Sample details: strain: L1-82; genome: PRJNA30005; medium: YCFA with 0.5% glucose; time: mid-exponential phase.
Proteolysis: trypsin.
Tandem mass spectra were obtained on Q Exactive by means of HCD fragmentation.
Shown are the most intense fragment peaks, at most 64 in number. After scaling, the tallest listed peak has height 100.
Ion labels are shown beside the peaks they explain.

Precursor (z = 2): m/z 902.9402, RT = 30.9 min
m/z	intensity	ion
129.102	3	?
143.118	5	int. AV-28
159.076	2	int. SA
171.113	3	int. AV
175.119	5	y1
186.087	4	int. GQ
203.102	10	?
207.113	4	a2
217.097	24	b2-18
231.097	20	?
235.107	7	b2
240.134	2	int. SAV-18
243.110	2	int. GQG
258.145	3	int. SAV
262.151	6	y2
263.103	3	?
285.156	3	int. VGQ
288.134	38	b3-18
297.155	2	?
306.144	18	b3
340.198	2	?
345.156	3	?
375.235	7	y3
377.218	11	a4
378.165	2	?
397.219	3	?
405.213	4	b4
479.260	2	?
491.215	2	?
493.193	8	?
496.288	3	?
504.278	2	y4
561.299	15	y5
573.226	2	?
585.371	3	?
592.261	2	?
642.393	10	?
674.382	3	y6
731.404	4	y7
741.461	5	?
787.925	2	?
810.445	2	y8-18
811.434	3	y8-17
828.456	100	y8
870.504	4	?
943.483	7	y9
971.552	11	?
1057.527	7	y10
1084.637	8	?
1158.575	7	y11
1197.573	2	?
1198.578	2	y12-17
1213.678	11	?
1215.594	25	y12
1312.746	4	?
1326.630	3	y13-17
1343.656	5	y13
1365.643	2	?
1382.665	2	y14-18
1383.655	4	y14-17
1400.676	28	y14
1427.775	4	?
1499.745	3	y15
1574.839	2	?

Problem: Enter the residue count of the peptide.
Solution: The peptide is 18 residues long.

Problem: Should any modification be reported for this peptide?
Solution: Negative.

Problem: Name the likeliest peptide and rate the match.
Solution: {"FSAVGQGTNDPGLGELSR": "90%"}

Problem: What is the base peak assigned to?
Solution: The peak at m/z 828.456 is the ion y8, which here means the last 8 residues (PGLGELSR), charge 1+.

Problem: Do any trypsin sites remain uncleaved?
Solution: Count: 0.

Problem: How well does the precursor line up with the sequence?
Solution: Calc. m/z 902.9448, error -5.1 ppm.